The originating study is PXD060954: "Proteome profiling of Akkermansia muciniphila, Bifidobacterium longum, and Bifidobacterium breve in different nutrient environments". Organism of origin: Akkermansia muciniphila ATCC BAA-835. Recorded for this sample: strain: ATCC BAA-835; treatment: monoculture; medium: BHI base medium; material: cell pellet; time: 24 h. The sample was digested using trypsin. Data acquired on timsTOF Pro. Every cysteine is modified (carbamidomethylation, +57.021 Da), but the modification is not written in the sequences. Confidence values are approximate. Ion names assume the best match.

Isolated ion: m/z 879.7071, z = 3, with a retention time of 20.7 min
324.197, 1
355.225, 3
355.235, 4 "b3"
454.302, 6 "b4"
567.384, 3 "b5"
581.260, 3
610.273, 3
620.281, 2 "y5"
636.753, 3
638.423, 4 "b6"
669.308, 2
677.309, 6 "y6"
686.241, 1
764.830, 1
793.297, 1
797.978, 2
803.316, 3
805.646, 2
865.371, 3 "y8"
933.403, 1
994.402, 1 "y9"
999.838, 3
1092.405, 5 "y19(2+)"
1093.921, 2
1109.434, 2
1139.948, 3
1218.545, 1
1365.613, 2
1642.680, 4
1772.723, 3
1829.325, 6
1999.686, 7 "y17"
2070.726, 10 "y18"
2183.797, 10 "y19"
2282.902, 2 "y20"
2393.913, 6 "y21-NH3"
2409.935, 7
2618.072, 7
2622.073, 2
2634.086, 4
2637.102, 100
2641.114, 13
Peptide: LLQVLAP[Oxidation]DEQGFYDEGMGETNEK with a calcium ion in place of two protons (+37.947 Da); the site is not settled (prob. 35%)
Neutral mass: 2636.099 Da